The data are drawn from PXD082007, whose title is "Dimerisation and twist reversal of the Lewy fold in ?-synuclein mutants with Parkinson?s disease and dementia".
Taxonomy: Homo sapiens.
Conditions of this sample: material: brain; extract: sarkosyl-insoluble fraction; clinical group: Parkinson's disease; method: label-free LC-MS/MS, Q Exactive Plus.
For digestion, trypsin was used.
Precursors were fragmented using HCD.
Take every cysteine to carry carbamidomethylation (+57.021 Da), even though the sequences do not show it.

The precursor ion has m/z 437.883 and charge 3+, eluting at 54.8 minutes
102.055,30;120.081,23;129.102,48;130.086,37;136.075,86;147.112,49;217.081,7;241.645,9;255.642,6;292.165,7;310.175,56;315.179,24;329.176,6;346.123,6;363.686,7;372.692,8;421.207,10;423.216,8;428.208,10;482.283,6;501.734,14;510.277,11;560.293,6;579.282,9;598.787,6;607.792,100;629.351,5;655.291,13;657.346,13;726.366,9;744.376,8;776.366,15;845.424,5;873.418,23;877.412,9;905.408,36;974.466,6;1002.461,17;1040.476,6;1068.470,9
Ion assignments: [(147.112, "y1"), (310.175, "y2"), (655.291, "y5"), (579.282, "y10 2+"), (607.792, "y11 2+"), (510.277, "b6"), (255.642, "b6 2+"), (657.346, "b7"), (329.176, "b7 2+"), (744.376, "b8"), (372.692, "b8 2+"), (873.418, "b9"), (1002.461, "b10"), (501.734, "b10 2+"), (129.102, "y1-H2O"), (130.086, "y1-NH3"), (292.165, "y2-H2O"), (421.207, "y3-H2O"), (598.787, "y11-H2O 2+"), (726.366, "b8-H2O"), (363.686, "b8-H2O 2+"), (428.208, "b9-H2O 2+"), (482.283, "a6"), (629.351, "a7"), (845.424, "a9"), (974.466, "a10"), (217.081, "internal SE"), (346.123, "internal SEE"), (102.055, "immonium E"), (120.081, "immonium F"), (136.075, "immonium Y")]
Putative IDs:
1. PGARGAFSEEYK | very strong
Modifications: none
Calculated mass: 1310.6255 Da
Protein: 2',3'-cyclic-nucleotide 3'-phosphodiesterase (CNP, P09543)
Neutral mass: 1310.627 Da
Termini: one end was not made by the enzyme